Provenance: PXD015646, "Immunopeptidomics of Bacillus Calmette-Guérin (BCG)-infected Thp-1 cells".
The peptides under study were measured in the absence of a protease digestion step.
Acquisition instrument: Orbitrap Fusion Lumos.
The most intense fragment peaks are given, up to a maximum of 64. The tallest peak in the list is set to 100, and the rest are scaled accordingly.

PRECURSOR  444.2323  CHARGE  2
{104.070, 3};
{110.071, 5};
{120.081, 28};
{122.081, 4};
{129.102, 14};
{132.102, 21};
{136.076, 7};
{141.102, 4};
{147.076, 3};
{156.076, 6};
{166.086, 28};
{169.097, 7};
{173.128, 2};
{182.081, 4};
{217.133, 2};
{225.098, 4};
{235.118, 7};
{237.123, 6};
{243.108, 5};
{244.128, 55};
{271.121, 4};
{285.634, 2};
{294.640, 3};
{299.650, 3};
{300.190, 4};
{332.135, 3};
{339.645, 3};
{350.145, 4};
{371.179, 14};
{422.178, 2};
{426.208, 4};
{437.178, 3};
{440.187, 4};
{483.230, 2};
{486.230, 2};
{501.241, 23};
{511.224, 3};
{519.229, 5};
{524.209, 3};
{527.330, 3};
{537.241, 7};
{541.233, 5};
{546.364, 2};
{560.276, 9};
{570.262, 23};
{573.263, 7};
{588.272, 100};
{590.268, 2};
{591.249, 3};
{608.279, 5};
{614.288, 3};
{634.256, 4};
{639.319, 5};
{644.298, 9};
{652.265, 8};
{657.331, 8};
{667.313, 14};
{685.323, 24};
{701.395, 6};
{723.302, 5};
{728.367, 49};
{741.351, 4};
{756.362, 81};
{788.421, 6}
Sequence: SARADSPAL (0.50); or RGSEASPAL (0.20); or ATDRGSPAL (0.20)
The evidence is split between these peptides.
Precursor neutral mass: 886.450 Da
Interpreted peaks, taking the likeliest candidate: 132.102 [y1] | 141.102 [internal PA-CO] | 169.097 [internal PA] | 285.634 [b6-H2O++] | 294.640 [b6++] | 300.190 [y3] | 483.230 [b5-H2O] | 501.241 [b5] | 560.276 [a6] | 570.262 [b6-H2O] | 588.272 [b6] | 657.331 [a7] | 667.313 [b7-H2O] | 685.323 [b7] | 728.367 [a8] | 756.362 [b8]
Apparently also in the isolation window: FPASSGVSH/2 at m/z 444.71, with 156.076 [y1] | 243.108 [y2] | 486.230 [y5] | 573.263 [y6] | 644.298 [y7] | 741.351 [y8]